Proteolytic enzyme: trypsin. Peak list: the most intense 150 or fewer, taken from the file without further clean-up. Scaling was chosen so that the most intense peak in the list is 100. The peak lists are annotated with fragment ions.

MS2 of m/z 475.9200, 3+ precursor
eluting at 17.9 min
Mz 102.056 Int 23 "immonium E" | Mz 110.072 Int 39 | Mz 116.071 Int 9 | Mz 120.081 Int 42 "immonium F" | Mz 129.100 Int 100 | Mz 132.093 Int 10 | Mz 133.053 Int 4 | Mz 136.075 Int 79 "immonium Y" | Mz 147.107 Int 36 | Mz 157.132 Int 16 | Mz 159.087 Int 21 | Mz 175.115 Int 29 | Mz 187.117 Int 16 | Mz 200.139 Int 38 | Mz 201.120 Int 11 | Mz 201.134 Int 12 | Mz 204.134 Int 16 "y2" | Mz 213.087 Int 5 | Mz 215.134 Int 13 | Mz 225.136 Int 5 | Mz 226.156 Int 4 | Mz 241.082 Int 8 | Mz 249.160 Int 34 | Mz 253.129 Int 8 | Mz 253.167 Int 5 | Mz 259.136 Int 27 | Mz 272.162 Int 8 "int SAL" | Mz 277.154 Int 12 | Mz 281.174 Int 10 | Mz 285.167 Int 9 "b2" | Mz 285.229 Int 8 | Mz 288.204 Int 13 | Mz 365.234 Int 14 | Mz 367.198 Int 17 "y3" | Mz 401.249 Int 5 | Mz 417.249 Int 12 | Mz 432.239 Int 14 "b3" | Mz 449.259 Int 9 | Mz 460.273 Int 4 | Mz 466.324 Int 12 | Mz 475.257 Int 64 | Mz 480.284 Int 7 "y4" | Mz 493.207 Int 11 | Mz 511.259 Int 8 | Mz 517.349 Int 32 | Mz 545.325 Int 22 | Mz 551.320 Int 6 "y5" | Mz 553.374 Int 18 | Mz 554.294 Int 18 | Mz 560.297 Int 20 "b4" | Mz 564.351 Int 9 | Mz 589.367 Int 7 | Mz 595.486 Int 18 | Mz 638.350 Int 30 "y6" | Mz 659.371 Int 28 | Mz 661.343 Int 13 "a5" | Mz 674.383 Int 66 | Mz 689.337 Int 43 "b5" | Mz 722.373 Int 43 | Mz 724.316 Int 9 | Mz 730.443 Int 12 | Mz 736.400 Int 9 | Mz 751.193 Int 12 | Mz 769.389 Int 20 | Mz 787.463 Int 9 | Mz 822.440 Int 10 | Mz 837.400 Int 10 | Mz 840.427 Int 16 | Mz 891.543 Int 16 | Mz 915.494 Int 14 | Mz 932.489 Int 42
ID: RQFQEVSALYGK [99%]
PTMs: none
Molecular formula: C64H100N18O19
Precursor error: -2.1 ppm
Cleavages seen: 9 of 11
Observed mass: 1424.738 Da
Peptide ends: one end was not made by the enzyme
Residues whose order the peaks leave open: R1-Q2, G11-K12